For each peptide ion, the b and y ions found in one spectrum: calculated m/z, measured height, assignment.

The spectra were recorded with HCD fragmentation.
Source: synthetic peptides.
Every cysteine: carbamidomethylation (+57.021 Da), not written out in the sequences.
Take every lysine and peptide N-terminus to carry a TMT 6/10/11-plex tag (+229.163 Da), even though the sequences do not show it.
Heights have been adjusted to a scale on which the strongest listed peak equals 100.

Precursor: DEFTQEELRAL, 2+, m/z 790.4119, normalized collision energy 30
132.1019 (4) "y1"
203.1390 (11) "y2"
345.1971 (64) "b1"
359.2401 (17) "y3"
472.3242 (100) "y4"
474.2397 (48) "b2"
601.3668 (26) "y5"
621.3082 (28) "b3"
689.3460 (81) "b9²⁺"
722.3558 (23) "b4"
724.8646 (22) "b10²⁺"
730.4094 (8) "y6"
850.4144 (23) "b5"
858.4680 (6) "y7"
959.5156 (11) "y8"
979.4570 (25) "b6"
1106.5841 (15) "y9"
1108.4996 (40) "b7"
1221.5836 (7) "b8"
1235.6266 (19) "y10"

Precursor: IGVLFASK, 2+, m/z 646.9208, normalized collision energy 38
343.2543 (73) "b1"
376.2757 (100) "y1"
400.2757 (53) "b2"
463.3078 (50) "y2"
499.3441 (81) "b3"
534.3448 (49) "y3"
612.4282 (60) "b4"
681.4133 (63) "y4"
759.4966 (39) "b5"
794.4974 (49) "y5"
830.5338 (28) "b6"
893.5658 (11) "y6"
917.5658 (13) "b7"
950.5872 (55) "y7"

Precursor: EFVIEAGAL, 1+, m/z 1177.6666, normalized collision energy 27
359.2128 (16) "b1"
506.2812 (30) "b2"
573.3243 (2) "y6"
605.3496 (75) "b3"
718.4337 (77) "b4"
819.4611 (8) "y8"
847.4763 (100) "b5"
918.5134 (84) "b6"
975.5349 (50) "b7"
1046.5720 (72) "b8"

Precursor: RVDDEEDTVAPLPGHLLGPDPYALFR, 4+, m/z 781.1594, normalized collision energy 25
358.2004 (10) "b4²⁺"
544.7565 (20) "b7²⁺"
620.9811 (80) "b15³⁺"
644.8146 (20) "b9²⁺"
658.6758 (100) "b16³⁺"
680.3331 (40) "b10²⁺"
696.3705 (80) "b17³⁺"
715.3777 (60) "b18³⁺"
766.4246 (40) "y6"
785.4016 (40) "b12²⁺"
786.0709 (30) "b20³⁺"
862.4387 (20) "b14²⁺"
881.9856 (20) "y16²⁺"
917.5042 (10) "y17²⁺"
978.5043 (40) "y8"
1035.5258 (60) "y9"
1148.6099 (50) "y10"
1261.6940 (10) "y11"

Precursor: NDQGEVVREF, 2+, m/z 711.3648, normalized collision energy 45
166.0863 (14) "y1"
295.1288 (2) "y2"
344.2131 (26) "b1"
451.2299 (11) "y3"
459.2401 (72) "b2"
550.2984 (10) "y4"
564.3040 (6) "b8²⁺"
587.2986 (21) "b3"
644.3201 (40) "b4"
649.3668 (14) "y5"
773.3627 (100) "b5"
835.4308 (8) "y7"
872.4312 (28) "b6"
963.4894 (27) "y8"
971.4995 (7) "b7"
1078.5164 (3) "y9"

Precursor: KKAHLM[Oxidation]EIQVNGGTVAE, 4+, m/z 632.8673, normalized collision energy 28
148.0604 (78) "y1"
219.0975 (100) "y2"
318.1660 (11) "y3"
552.3476 (22) "b8³⁺"
595.0338 (67) "b9³⁺"
628.0566 (78) "b10³⁺"
666.0709 (67) "b11³⁺"
685.0780 (33) "b12³⁺"
704.0852 (89) "b13³⁺"
737.7678 (89) "b14³⁺"
828.0177 (11) "b8²⁺"
892.0470 (11) "b9²⁺"
941.5812 (11) "b10²⁺"

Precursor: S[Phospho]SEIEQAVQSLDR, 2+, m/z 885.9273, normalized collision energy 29
175.1190 (100) "y1"
290.1459 (10) "y2"
397.1686 (47) "b1"
403.2299 (7) "y3"
484.2006 (6) "b2"
490.2620 (21) "y4"
613.2432 (20) "b3"
618.3206 (20) "y5"
717.3890 (15) "y6"
726.3273 (24) "b4"
788.4261 (21) "y7"
855.3699 (22) "b5"
916.4847 (27) "y8"
983.4284 (12) "b6"
1045.5272 (29) "y9"
1054.4656 (9) "b7"
1153.5339 (15) "b8"
1158.6113 (22) "y10"
1281.5925 (6) "b9"
1287.6539 (8) "y11"
1374.6859 (29) "y12"
1596.7356 (10) "b12"

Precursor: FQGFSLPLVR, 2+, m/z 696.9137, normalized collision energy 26
175.1190 (100) "y1"
274.1874 (7) "y2"
377.2386 (53) "b1"
484.3242 (23) "y4"
505.2972 (41) "b2"
562.3187 (14) "b3"
597.4083 (9) "y5"
684.4403 (19) "y6"
709.3871 (17) "b4"
796.4191 (21) "b5"
831.5087 (12) "y7"
888.5302 (48) "y8"
909.5032 (87) "b6"
1016.5887 (65) "y9"
1119.6400 (30) "b8"
1218.7084 (56) "b9"

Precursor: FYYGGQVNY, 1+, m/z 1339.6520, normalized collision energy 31
296.1241 (2) "y2"
377.2386 (48) "b1"
540.3019 (70) "b2"
703.3653 (49) "b3"
760.3867 (33) "b4"
800.3574 (2) "y7"
817.4082 (36) "b5"
945.4668 (100) "b6"
963.4207 (2) "y8"
1044.5352 (37) "b7"
1158.5781 (27) "b8"